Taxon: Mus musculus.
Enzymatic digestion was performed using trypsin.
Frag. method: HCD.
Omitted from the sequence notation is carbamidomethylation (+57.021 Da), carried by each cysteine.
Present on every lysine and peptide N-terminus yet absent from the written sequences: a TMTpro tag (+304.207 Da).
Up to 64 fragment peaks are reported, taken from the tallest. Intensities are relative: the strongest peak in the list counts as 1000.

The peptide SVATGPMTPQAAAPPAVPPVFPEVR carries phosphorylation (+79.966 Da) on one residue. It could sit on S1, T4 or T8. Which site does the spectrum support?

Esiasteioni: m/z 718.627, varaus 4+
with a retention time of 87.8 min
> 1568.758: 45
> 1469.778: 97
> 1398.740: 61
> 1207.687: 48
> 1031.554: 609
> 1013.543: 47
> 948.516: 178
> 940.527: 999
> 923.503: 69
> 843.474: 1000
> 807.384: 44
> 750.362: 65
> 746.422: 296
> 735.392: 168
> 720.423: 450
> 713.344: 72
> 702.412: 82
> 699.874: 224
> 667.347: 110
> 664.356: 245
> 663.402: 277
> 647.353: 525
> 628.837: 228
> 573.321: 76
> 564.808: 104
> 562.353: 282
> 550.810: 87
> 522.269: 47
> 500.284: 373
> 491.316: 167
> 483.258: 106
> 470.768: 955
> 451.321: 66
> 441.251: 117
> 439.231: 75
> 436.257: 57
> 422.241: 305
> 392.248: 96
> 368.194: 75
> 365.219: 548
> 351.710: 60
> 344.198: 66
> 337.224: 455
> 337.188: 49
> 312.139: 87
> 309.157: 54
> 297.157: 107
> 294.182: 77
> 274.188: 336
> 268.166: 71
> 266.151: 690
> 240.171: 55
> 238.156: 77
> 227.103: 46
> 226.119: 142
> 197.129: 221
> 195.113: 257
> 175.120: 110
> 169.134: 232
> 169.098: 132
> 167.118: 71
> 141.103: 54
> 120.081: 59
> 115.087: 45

Modification site T8, peptide SVATGPMT[Phospho]PQAAAPPAVPPVFPEVR. The signal assigned to b4 at 663.402, b5 at 720.423 and b7 at 948.516 is compatible with T8 and not with T4. T8 accounts for b3 at 562.353, b4 at 663.402 and b5 at 720.423, which S1 cannot do.

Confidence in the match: 99%
Fragment matches:
  120.081 Imm-F
  141.103 int(AP-CO)
  167.118 int(PP-CO)
  169.098 int(AP)
  169.134 int(VP-CO)
  175.120 y1
  195.113 int(PP)
  197.129 int(VP)
  226.119 int(PQ)
  227.103 int(PE)
  266.151 int(APP)
  268.166 int(PAV)
  274.188 y2
  294.182 int(VPP)
  297.157 int(PQA)
  337.188 int(AAPP)
  344.198 int(PVF)
  365.219 int(PPAV)
  368.194 int(PQAA)
  392.248 b1
  422.241 y7^2
  439.231 int(PQAAA)
  441.251 int(PPVF)
  470.768 y8^2
  483.258 y4-NH3
  491.316 b2
  500.284 y4
  562.353 b3
  647.353 y5
  663.402 b4
  667.347 int(PPVFPE)
  702.412 b5-H2O
  720.423 b5
  746.422 y6
  843.474 y7
  923.503 y8-NH3
  940.527 y8
  948.516 b7
  1031.554 b8-H3PO4
  1207.687 y11
  1398.740 b12-H3PO4
  1469.778 b13-H3PO4